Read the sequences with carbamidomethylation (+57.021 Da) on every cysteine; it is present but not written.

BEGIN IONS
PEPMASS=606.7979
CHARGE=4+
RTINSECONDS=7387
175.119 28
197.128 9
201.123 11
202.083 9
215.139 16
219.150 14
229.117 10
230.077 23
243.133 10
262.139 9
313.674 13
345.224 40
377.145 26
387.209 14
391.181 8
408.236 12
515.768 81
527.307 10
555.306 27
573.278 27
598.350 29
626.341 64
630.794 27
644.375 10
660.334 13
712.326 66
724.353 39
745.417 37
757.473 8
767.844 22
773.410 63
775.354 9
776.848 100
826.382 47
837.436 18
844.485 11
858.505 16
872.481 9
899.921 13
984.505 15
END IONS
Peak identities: 175.119 = y1; 345.224 = y3; 660.334 = y6; 775.354 = y7; 515.768 = y9(2+); 573.278 = y10(2+); 630.794 = y11(2+); 712.326 = y12(2+); 776.848 = y13(2+); 826.382 = y14(2+); 899.921 = y15(2+); 408.236 = b4; 555.306 = b5; 626.341 = b6; 313.674 = b6(2+); 773.410 = b7; 387.209 = b7(2+); 872.481 = b8; 767.844 = y13-H2O(2+); 527.307 = a5; 598.350 = a6; 745.417 = a7; 844.485 = a8; 201.123 = VE-CO internal; 229.117 = VE internal
Top candidate: RPPGFAFVEYDDVRDAEDAVR 0.99
Elemental formula: C107H158N30O35
Calculated monoisotopic mass: 2423.1506 Da
Precursor error: +4.9 ppm
Matched intensity: 77%
Cleavages seen: 13 of 20
Taxon: Caenorhabditis elegans
Neutral mass: 2423.162 Da
Likely also present: NDFISFVEDK/2 at m/z 607.29, with 230.077 = b2; 262.139 = y2; 377.145 = b3; 391.181 = y3; 724.353 = y6; 837.436 = y7; 984.505 = y8

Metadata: Species listed for the study: Caenorhabditis elegans and Homo sapiens. Digestion enzyme: trypsin. For these measurements the instrument was Q Exactive HF and fragmentation was done by HCD.